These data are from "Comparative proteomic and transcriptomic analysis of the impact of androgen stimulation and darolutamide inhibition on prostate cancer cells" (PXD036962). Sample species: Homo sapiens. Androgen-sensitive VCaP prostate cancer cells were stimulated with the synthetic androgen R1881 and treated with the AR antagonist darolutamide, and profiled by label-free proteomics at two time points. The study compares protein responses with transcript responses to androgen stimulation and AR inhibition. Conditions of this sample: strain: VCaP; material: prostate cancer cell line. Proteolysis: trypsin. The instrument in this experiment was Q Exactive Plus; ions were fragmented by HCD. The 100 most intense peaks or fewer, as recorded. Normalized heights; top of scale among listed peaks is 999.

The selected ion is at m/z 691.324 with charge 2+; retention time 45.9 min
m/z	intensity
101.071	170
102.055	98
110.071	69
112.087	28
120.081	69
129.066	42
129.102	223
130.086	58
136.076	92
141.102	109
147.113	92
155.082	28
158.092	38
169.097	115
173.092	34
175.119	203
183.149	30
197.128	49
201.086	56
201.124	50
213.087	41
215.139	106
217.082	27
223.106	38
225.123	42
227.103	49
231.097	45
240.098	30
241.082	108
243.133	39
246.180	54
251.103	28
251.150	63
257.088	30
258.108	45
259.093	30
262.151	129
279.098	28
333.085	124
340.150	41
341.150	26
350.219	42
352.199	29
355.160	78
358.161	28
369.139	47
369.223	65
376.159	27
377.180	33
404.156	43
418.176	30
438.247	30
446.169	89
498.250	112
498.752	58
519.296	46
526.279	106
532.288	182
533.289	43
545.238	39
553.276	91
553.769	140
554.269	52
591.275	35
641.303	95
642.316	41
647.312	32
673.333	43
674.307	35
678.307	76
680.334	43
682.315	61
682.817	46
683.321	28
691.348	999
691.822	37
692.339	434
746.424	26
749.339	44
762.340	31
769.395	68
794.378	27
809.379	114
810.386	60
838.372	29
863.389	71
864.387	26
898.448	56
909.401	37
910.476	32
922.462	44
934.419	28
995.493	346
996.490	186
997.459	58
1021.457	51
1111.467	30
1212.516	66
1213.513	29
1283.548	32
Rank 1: EEQPEKDFFGR (99%)
Calculated monoisotopic mass: 1380.6310 Da
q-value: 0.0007
Protein: Chromosome transmission fidelity protein 18 homolog (CHTF18, Q8WVB6)
Position in protein: 909-919
Taxon: Homo sapiens
Assignments:
- y8, 995.49
- y1, 175.12
- y8 13C, 996.49
- imm. Q, 101.07
- y9-NH3++, 553.77
- y8++, 498.25
- b2-H2O, 241.08
- y4, 526.28
- a1, 102.06
- y5, 641.30
- y9-H2O++, 553.28
- internal-EQP, 355.16
- imm. F, 120.08
- y6, 769.40
- precursor-H2O++, 682.32
- y8++ 13C, 498.75
- y7, 898.45
- y9-NH3++ 13C, 554.27
- b3-H2O, 369.14
- precursor-H2O++ 13C, 682.82
- a2, 231.10
- y1-NH3, 158.09
- b2, 259.09
- imm. R-NH3, 112.09
- precursor-H2O++ 13C2, 683.32
Another precursor seems to contribute: IHVSDQELQSANASVDDSR (3+), giving b2 251.15, y2 262.15, b3 350.22, y3 377.18, y5 591.28, y6 678.31, b6 680.33, y7 749.34, b7 809.38, y8 863.39, b8 922.46, y9 934.42, y10 1021.46